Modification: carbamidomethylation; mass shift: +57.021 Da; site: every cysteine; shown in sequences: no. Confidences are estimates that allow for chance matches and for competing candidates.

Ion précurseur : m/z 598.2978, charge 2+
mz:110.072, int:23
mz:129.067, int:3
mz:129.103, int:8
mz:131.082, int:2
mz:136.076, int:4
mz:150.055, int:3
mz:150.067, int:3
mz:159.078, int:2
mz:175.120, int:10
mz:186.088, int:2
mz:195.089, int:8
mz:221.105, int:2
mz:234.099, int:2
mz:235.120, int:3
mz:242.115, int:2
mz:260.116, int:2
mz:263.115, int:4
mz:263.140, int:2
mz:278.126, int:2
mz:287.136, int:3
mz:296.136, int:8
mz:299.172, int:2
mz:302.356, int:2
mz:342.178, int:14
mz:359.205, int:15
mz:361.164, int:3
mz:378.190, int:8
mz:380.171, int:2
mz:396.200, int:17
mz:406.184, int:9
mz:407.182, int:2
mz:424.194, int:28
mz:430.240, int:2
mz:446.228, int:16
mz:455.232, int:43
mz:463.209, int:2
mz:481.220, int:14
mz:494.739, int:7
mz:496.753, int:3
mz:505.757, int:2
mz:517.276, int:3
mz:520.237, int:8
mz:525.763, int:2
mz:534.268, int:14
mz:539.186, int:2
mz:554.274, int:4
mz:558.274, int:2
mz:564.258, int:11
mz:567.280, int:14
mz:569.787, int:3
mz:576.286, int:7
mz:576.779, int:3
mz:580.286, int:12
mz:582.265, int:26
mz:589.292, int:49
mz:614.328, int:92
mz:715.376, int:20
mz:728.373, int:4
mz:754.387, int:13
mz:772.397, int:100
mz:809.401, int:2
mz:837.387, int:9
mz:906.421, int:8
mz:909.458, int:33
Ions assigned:
- y1, 175.120
- y3, 359.205
- y4, 430.240
- y5, 517.276
- y6, 614.328
- y7, 715.376
- y8, 772.397
- y9, 909.458
- y9^2, 455.232
- y10^2, 505.757
- y11^2, 534.268
- y12^2, 569.787
- b2, 129.067
- b3, 186.088
- b4, 287.136
- b5, 424.194
- b6, 481.220
- b7, 582.265
- b10, 837.387
- y3-NH3, 342.178
- y8-H2O, 754.387
- y8-NH3^2, 378.190
- y9-H2O^2, 446.228
- y10-H2O^2, 496.753
- b5-H2O, 406.184
- b6-H2O, 463.209
- b7-H2O, 564.258
- a5, 396.200
- a7, 554.274
- prec-H2O^2, 589.292
- int. GT-CO, 131.082
- int. GT, 159.078
- int. HG, 195.089
- int. GTH-H2O, 278.126
- int. GTH, 296.136
- imm. H, 110.072
Assignment: GAGTHGTPSAPSR (0.99)
Formula: C48H78N18O18
Theoretical neutral mass: 1194.5741 Da
Precursor mass error: +5.8 ppm
Protein: Pleckstrin homology domain-containing family G member 5 (PLEKHG5, O94827)
Organism: Homo sapiens
Observed mass: 1194.581 Da
Residues whose order the peaks leave open: P11-S12

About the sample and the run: Origin (species): Homo sapiens. Method used for fragmentation: HCD.